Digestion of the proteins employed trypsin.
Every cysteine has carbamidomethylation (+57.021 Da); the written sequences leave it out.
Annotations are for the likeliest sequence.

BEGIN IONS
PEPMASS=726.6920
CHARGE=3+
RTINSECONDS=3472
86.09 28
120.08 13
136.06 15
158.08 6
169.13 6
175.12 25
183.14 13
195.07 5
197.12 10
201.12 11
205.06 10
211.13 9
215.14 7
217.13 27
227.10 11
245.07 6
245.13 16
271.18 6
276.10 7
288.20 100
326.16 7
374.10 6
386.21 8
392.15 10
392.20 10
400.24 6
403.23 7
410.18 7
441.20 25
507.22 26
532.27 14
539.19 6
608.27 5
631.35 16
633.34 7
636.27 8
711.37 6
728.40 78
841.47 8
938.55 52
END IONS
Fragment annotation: y1+ (175.12), y2+ (288.20), y3+ (403.23), y4+ (532.27), y5+ (631.35), y6+ (728.40), y7+ (841.47), y8+ (938.55), b2+ (201.12), y2-NH3+ (271.18), y3-NH3+ (386.21), y6-NH3+ (711.37), internal M[+15.9949]G (205.06), internal PF-CO (217.13), internal EP (227.10), internal DE (245.07), internal PF (245.13), internal M[+15.9949]GA (276.10), internal FDE (392.15), internal PFF (392.20), internal PFFD (507.22), internal PFFDE (636.27), Imm-L/I (86.09)
Peptide matches:
#1 LSPFFDEM[+15.9949]GAEPLPVEDIR	0.99
Mods: oxidation on M8; Molecular formula: C98H148N22O32S; Cleavages seen: 9 of 18; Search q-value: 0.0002; Neutral mass: 2177.054 Da; Order not fixed by the main ion series: L1-S2, P3-E11